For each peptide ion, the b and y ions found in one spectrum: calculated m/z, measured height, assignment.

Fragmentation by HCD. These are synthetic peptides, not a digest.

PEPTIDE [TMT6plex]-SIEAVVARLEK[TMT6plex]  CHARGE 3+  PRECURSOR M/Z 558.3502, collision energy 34
'317.202' '0.322' "b1" / '376.276' '0.714' "y1" / '423.274' '0.071' "y5^2+" / '430.286' '0.214' "b2" / '505.318' '0.786' "y2" / '522.342' '0.071' "y7^2+"
'528.324' '0.428' "b8^2+" / '557.861' '0.929' "y8^2+" / '584.866' '0.107' "b9^2+" / '618.402' '1.000' "y3" / '622.382' '0.250' "y9^2+" / '630.366' '0.821' "b4"
'649.388' '0.286' "b10^2+" / '678.924' '0.286' "y10^2+" / '729.434' '0.964' "b5" / '828.503' '0.500' "b6"

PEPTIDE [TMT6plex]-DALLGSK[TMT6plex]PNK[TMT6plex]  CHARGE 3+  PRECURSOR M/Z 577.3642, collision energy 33
'294.189' '0.040' "y3^2+" / '345.197' '0.390' "b1" / '376.276' '0.150' "y1" / '416.234' '0.150' "b2" / '472.818' '0.140' "y4^2+" / '490.319' '0.040' "y2"
'516.334' '0.110' "y5^2+" / '529.318' '0.230' "b3" / '544.845' '0.480' "y6^2+" / '572.361' '1.000' "b7^2+" / '587.371' '0.670' "y3" / '601.387' '0.340' "y7^2+"
'620.887' '0.010' "b8^2+" / '642.402' '0.150' "b4" / '657.929' '0.170' "y8^2+" / '677.908' '0.050' "b9^2+" / '693.448' '0.350' "y9^2+" / '699.424' '0.040' "b5"
'944.629' '0.010' "y4" / '1088.683' '0.010' "y6"

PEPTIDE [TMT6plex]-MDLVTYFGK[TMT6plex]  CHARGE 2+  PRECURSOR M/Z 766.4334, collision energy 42
'361.211' '0.140' "b1" / '376.276' '0.110' "y1" / '433.297' '0.250' "y2" / '476.238' '1.000' "b2" / '580.366' '0.220' "y3" / '589.322' '0.420' "b3"
'688.390' '0.240' "b4" / '743.429' '0.130' "y4" / '789.438' '0.140' "b5" / '844.477' '0.170' "y5" / '943.545' '0.060' "y6" / '952.501' '0.060' "b6"
'1056.629' '0.040' "y7" / '1099.570' '0.020' "b7" / '1171.656' '0.020' "y8"

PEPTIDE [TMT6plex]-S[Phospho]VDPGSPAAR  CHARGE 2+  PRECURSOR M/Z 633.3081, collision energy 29
'175.119' '0.070' "y1" / '397.169' '0.070' "b1" / '414.246' '0.050' "y4" / '611.264' '0.590' "b3" / '655.352' '1.000' "y7" / '770.379' '0.020' "y8"
'852.370' '0.010' "b6" / '869.448' '0.030' "y9" / '1091.497' '0.010' "b9"

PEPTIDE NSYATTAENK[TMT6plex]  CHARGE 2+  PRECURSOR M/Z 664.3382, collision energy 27
'202.082' '0.250' "b2" / '365.146' '0.640' "b3" / '376.276' '0.220' "y1" / '436.183' '0.390' "b4" / '446.750' '0.150' "y6^2+" / '490.319' '0.510' "y2"
'537.230' '0.100' "b5" / '563.801' '0.270' "y8^2+" / '619.361' '1.000' "y3" / '690.398' '0.890' "y4" / '791.446' '0.780' "y5" / '892.494' '0.990' "y6"
'963.531' '0.700' "y7"

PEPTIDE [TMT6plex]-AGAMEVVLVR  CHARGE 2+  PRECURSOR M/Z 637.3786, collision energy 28
'175.119' '1.000' "y1" / '301.207' '0.350' "b1" / '358.229' '0.100' "b2" / '429.266' '0.190' "b3" / '486.340' '0.070' "y4" / '560.306' '0.080' "b4"
'585.408' '0.390' "y5" / '689.349' '0.620' "b5" / '714.451' '0.130' "y6" / '788.417' '0.460' "b6" / '845.491' '0.090' "y7" / '887.486' '0.640' "b7"
'973.550' '0.450' "y9" / '1000.570' '0.500' "b8" / '1099.638' '0.390' "b9"

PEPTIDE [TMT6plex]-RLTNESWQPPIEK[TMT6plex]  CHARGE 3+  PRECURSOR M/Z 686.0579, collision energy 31
'358.231' '0.159' "y4^2+" / '376.276' '0.145' "y1" / '406.758' '1.000' "y5^2+" / '422.248' '0.043' "b5^2+" / '465.764' '0.072' "b6^2+" / '505.318' '0.130' "y2"
'558.804' '0.145' "b7^2+" / '618.402' '0.087' "y3" / '622.833' '0.985' "b8^2+" / '671.359' '0.101' "b9^2+" / '671.864' '0.072' "y9^2+" / '714.446' '0.029' "b4"
'715.455' '0.406' "y4" / '776.428' '0.014' "b11^2+" / '812.508' '0.812' "y5" / '840.949' '0.014' "b12^2+" / '843.489' '0.029' "b5" / '930.521' '0.058' "b6"
'940.567' '0.029' "y6" / '1116.600' '0.145' "b7" / '1213.678' '0.029' "y8" / '1244.658' '0.420' "b8"

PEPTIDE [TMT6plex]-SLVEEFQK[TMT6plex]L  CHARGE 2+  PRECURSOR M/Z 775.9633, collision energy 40
'317.202' '1.000' "b1" / '430.286' '1.000' "b2" / '489.360' '0.530' "y2" / '529.355' '0.760' "b3" / '617.418' '0.400' "y3" / '658.397' '0.700' "b4"
'710.416' '0.160' "b8^2+" / '764.487' '0.430' "y4" / '787.440' '0.950' "b5" / '893.529' '0.320' "y5" / '934.508' '0.410' "b6" / '1022.572' '0.370' "y6"
'1121.640' '0.270' "y7" / '1234.724' '0.140' "y8"

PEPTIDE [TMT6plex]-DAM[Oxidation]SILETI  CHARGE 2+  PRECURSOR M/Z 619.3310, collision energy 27
'132.102' '0.140' "y1" / '233.150' '0.680' "y2" / '362.192' '0.060' "y3" / '563.270' '0.060' "b3" / '650.302' '0.220' "b4" / '763.386' '1.000' "b5"
'876.470' '0.580' "b6" / '1005.512' '0.600' "b7" / '1106.560' '0.050' "b8"

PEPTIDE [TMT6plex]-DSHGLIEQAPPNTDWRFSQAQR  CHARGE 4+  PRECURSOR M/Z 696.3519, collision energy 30
'175.119' '0.084' "y1" / '285.148' '0.096' "b3^2+" / '313.658' '0.530' "b4^2+" / '345.197' '0.048' "b1" / '370.200' '0.530' "b5^2+" / '374.215' '0.012' "y3"
'426.742' '0.229' "b6^2+" / '432.229' '0.024' "b2" / '491.264' '0.301' "b7^2+" / '502.580' '0.012' "y12^3+" / '534.931' '0.217' "y13^3+" / '539.781' '0.349' "y8^2+"
'555.293' '0.374' "b8^2+" / '569.288' '0.096' "b3" / '589.305' '0.024' "y5" / '590.812' '0.241' "b9^2+" / '597.294' '0.012' "y9^2+" / '626.310' '0.157' "b4"
'647.818' '0.012' "y10^2+" / '687.864' '0.036' "b11^2+" / '736.374' '0.036' "y6" / '738.707' '0.024' "y19^3+" / '739.394' '0.217' "b5" / '753.366' '0.169' "y12^2+"
'801.892' '1.000' "y13^2+" / '837.411' '0.301' "y14^2+" / '852.478' '0.084' "b6" / '901.440' '0.181' "y15^2+" / '965.961' '0.313' "y16^2+" / '981.520' '0.072' "b7"
'1022.503' '0.096' "y17^2+" / '1024.013' '0.048' "b16^2+" / '1078.554' '0.072' "y8" / '1109.579' '0.060' "b8" / '1180.616' '0.120' "b9"

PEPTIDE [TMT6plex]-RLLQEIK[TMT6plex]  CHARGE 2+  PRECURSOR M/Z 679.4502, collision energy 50
'370.753' '0.036' "b4^2+" / '376.276' '0.976' "y1" / '386.271' '1.000' "b1" / '435.274' '0.036' "b5^2+" / '489.360' '0.494' "y2" / '499.355' '0.169' "b2"
'612.439' '0.482' "b3" / '618.402' '0.205' "y3" / '740.498' '0.193' "b4" / '746.461' '0.108' "y4" / '859.545' '0.133' "y5" / '869.541' '0.410' "b5"
'972.629' '0.072' "y6" / '982.625' '0.096' "b6"